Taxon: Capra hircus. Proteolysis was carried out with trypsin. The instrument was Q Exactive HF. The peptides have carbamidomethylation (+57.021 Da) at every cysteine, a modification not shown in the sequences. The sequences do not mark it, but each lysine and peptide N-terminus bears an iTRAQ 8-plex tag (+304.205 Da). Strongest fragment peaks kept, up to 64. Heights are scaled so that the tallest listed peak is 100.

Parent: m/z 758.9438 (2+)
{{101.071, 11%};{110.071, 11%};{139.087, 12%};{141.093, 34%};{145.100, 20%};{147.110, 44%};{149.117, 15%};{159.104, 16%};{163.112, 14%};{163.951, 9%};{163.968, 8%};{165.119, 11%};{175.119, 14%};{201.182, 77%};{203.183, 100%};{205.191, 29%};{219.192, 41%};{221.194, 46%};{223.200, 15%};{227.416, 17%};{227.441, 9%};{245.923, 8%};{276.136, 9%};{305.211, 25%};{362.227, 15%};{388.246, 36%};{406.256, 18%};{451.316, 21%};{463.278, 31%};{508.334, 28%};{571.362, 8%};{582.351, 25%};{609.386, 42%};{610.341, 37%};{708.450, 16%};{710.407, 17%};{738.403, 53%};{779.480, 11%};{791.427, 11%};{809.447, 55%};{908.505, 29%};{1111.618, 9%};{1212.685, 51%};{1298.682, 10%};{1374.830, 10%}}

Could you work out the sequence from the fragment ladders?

Precursor m/z 758.9438 at 2+ works out to 1515.873 Da neutral mass.

y ions, from the C-terminus, starting at water plus a proton (19.018):
y1 451.316: +432.298 = K(+304.21)
y2 508.334: +57.018 = G
y3 609.386: +101.052 = T
y4 708.450: +99.064 = V
y5 779.480: +71.030 = A
y(n) 1111.618: +332.138 = a gap that this step does not resolve
MH+ exceeds the last y ion by 405.26, corresponding to T with the terminal +304.21

b series read N-terminus first; origin at a proton (1.007):
b1 406.256: +405.249 = T with the terminal +304.21
b2 463.278: +57.022 = G
b3 610.341: +147.063 = F
b4 738.403: +128.062 = Q
b5 809.447: +71.044 = A
b6 908.505: +99.058 = V
Delta mass, final b ion to full peptide (MH+ minus water): 590.36 = a gap that this step does not resolve

Record: peptide TGFQAVTGK, matched; mass 1515.887 Da, calculated.

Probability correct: 99%
Labelled peaks: 101.071 imm. Q; 305.211 tag ion; 406.256 b1; 451.316 y1; 463.278 b2; 508.334 y2; 582.351 a3; 609.386 y3; 610.341 b3; 708.450 y4; 710.407 a4; 738.403 b4; 779.480 y5; 791.427 b5-H2O; 809.447 b5; 908.505 b6; 1111.618 y8